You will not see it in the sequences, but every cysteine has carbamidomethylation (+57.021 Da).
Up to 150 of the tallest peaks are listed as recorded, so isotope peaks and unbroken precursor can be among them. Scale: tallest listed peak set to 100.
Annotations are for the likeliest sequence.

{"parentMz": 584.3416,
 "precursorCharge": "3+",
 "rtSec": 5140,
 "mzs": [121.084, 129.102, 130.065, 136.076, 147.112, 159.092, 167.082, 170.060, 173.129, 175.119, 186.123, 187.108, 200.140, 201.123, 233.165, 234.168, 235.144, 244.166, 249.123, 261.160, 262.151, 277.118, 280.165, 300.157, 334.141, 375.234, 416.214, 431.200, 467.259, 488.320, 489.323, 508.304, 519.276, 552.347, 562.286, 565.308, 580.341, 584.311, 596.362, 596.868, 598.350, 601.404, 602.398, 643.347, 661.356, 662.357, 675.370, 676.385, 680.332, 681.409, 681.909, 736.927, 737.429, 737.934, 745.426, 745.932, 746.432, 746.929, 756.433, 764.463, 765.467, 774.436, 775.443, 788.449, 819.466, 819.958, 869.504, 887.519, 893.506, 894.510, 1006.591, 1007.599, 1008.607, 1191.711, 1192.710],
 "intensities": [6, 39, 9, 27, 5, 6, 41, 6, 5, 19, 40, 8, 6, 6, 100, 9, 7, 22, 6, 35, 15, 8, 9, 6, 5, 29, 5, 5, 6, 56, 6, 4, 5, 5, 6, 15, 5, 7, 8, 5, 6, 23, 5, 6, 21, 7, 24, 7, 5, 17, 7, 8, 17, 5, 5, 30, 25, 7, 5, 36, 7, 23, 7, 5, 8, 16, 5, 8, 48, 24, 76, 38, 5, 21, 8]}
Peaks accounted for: y1+ at 175.119, y2+ at 262.151, y3+ at 375.234, y4+ at 488.320, y5+ at 601.404, y6+ at 764.463, y7+ at 893.506, y8+ at 1006.591, y10+ at 1191.711, y10++ at 596.362, y12++ at 681.409, y13++ at 745.932, y14++ at 819.466, b2+ at 261.160, b7+ at 745.426, y13-NH3++ at 737.429, b13-NH3++ at 736.927, a2+ at 233.165, int LS-CO at 173.129, int GK at 186.123, int LS at 201.123, int FQ[Deamidated]-CO at 249.123, int FQ[Deamidated] at 277.118, int Q[Deamidated]GL at 300.157, int FQ[Deamidated]G at 334.141, immonium Y at 136.076, a2+ iso1 at 234.168, y4+ iso1 at 489.323, y10++ iso1 at 596.868, y12++ iso1 at 681.909, y13-NH3++ iso1 at 737.934, y13++ iso1 at 746.432, y13++ iso2 at 746.929, y6+ iso1 at 765.467, y7+ iso1 at 894.510, y8+ iso1 at 1007.599, y8+ iso2 at 1008.607, y10+ iso1 at 1192.710
Rank 1: LFQ[Deamidated]GLGKLEYLLLSR [99%]
Molecular formula: C83H135N19O22; Error: +0.0 ppm; Explained intensity: 68%; Bonds covered: 12 of 14; Protein match: Insulin-like growth factor-binding protein complex acid labile subunit (IGFALS, P35858); Species: Homo sapiens; Order taken from the database: G4-L5, G6-K7

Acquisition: Origin (species): Homo sapiens. The protease here was trypsin. These spectra were measured on Q Exactive HF.